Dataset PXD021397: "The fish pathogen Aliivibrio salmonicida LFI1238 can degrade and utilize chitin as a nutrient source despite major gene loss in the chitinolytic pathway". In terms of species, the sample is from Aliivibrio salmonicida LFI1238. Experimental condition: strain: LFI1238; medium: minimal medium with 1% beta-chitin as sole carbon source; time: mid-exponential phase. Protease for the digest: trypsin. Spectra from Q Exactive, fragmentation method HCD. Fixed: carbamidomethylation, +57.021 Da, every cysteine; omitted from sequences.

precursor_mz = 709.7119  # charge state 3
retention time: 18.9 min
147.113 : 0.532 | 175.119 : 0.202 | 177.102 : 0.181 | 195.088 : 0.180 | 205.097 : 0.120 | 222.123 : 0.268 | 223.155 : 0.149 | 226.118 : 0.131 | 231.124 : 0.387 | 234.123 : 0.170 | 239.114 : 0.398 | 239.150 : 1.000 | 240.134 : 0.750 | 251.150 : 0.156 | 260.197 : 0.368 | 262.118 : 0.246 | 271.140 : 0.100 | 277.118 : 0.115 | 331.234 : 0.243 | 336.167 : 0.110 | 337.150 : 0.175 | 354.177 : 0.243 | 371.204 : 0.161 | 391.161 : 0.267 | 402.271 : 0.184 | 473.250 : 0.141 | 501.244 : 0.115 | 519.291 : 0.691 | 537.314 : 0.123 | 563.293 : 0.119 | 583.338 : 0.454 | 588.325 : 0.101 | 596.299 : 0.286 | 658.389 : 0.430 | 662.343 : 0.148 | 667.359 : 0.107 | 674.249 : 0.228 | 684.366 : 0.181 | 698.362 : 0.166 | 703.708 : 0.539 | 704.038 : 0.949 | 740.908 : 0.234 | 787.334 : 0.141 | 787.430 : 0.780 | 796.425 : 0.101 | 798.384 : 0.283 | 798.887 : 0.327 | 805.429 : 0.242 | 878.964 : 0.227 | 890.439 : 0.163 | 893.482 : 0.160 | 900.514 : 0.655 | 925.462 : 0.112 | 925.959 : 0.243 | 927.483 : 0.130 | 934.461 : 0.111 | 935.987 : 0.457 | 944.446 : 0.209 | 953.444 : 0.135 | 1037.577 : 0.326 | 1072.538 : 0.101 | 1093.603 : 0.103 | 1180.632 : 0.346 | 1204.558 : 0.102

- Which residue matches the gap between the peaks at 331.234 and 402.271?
  The step is 71.037; alanine (A) has residue mass 71.037 and matches it.

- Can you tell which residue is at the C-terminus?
  It is lysine (K).

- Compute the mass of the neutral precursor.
  It comes to 2126.114 Da, via (m/z − 1.00728) × 3.

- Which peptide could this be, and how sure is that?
    QKNFELSDKHIEGAQAALK (99%)

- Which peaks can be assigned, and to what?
  147.113 y1, 177.102 b3-H2O 2+, 223.155 int HI-CO, 234.123 int NF-CO, 239.150 b2-H2O, 240.134 b2-NH3, 251.150 int HI, 260.197 y2, 262.118 int NF, 271.140 int AQA, 277.118 int FE, 331.234 y3, 354.177 b3-NH3, 371.204 b3, 391.161 int NFE, 402.271 y4, 501.244 b4-NH3, 519.291 y10 2+, 583.338 y11 2+, 658.389 y7, 662.343 b11-NH3 2+, 684.366 y13 2+, 703.708 p-H2O 3+, 704.038 p-NH3 3+, 740.908 y14 2+, 787.430 y8, 796.425 y15-H2O 2+, 805.429 y15 2+, 878.964 y16 2+, 890.439 b16-NH3 2+, 900.514 y9, 925.462 b17-H2O 2+, 925.959 b17-NH3 2+, 934.461 b17 2+, 935.987 y17 2+, 944.446 b8-H2O, 1037.577 y10, 1072.538 b9-H2O
Apparently also in the isolation window: THSSLGLADFSKR, charge 2, m/z 709.87; its peaks: 175.119 y1, 239.114 b2, 537.314 y4, 893.482 y8, 1093.603 y10, 1180.632 y11